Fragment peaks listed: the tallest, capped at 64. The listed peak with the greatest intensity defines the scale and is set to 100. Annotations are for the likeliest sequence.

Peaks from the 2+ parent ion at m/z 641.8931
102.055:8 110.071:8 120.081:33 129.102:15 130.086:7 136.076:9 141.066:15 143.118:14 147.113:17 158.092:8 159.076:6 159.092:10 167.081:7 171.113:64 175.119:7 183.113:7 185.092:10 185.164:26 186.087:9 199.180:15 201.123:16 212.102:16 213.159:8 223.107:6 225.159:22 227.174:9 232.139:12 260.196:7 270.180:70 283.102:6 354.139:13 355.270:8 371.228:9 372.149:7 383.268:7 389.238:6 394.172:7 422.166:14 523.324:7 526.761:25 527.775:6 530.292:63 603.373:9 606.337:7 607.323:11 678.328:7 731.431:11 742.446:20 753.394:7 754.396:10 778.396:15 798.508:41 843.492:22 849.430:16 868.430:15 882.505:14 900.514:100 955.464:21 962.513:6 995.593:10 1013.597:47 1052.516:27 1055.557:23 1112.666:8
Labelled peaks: 147.113 y1 +K | 530.292 y5 | 742.446 y7 +VL | 843.492 y8 +T | 900.514 y9 +G | 1013.597 y10 +I | 1112.666 y11 +V | 171.113 b2 +VA | 270.180 b3 +V | 383.268 b4 +I | 129.102 y1-18 | 130.086 y1-17 | 201.123 y2-17 | 882.505 y9-18 | 995.593 y10-18 | 523.324 b6-18 | 143.118 a2 | 355.270 a4 | 141.066 GT-18 internal | 159.076 GT internal | 167.081 PS-18 internal | 185.092 PS internal | 185.164 VI-28 internal | 213.159 VI internal | 371.228 VIGT internal
Candidate: VAVIGTVLPSQAK - almost certain, 99%
Modifications: none
Molecular formula: C58H103N15O17
Calculated monoisotopic mass: 1281.7656 Da
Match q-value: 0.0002
Protein match: Substrate-binding component of ABC transporter (pRL80085, Q1M9D2)
Position in protein: 242-254
Organism: Rhizobium johnstonii
Residues the ladder does not order: V1-A2, V7-L8, P9-A12
Further peaks fit a co-eluting peptide: NAEGAPGDTFLATDSVASAK (3+, m/z 641.31): 186.087 b2 | 372.149 b4 | 778.396 y8 | 849.430 y9 | 962.513 y10

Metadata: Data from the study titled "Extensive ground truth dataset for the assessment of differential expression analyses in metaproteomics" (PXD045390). Digestion was done with trypsin. Spectra were acquired by HCD fragmentation; the instrument was Orbitrap Exploris 480.